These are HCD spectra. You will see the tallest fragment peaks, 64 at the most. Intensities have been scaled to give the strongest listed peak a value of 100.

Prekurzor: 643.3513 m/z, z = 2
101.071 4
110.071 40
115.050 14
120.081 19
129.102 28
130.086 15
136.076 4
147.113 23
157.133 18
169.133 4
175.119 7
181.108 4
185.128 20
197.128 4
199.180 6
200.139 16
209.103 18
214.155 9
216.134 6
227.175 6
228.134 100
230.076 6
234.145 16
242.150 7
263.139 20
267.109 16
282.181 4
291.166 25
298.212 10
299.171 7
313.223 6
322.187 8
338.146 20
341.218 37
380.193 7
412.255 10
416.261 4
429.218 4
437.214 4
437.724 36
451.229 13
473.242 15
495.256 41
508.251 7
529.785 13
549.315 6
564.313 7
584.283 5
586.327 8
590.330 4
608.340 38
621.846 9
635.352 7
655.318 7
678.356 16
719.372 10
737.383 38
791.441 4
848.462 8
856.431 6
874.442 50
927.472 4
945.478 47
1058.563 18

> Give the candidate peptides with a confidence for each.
{"[Carbamyl]-ALLAHEIGFGSK": 0.99}

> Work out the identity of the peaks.
147.11 y1, 234.15 y2, 291.17 y3, 495.26 y5, 608.34 y6, 737.38 y7, 874.44 y8, 437.72 y8++, 945.48 y9, 473.24 y9++, 1058.56 y10, 529.79 y10++, 586.33 y11++, 115.05 b1, 228.13 b2, 341.22 b3, 412.26 b4, 549.32 b5, 678.36 b6, 791.44 b7, 848.46 b8, 129.10 y1-H2O, 130.09 y1-NH3, 216.13 y2-H2O, 590.33 y6-H2O, 719.37 y7-H2O, 856.43 y8-H2O, 927.47 y9-H2O, 200.14 a2, 313.22 a3, 157.13 int(LA-CO), 181.11 int(AH-CO), 185.13 int(LA), 199.18 int(LL-CO), 209.10 int(AH), 227.18 int(LL), 267.11 int(HE), 298.21 int(LLA), 322.19 int(LAH), 338.15 int(AHE), 380.19 int(HEI), 437.21 int(HEIG), 451.23 int(LAHE), 110.07 immonium H, 120.08 immonium F

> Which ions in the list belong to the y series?
y1, y2, y3, y5, y6, y7, y8, y9, y10 and y11.

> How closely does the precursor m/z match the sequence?
From the calculated m/z, 643.3486, an error of +4.2 ppm follows.

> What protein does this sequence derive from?
Parkinson disease protein 7 (PARK7, Q99497), residues 111 to 122.

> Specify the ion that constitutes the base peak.
Peak at m/z 228.134, assigned b2: the first 2 residues (AL), charge 1+.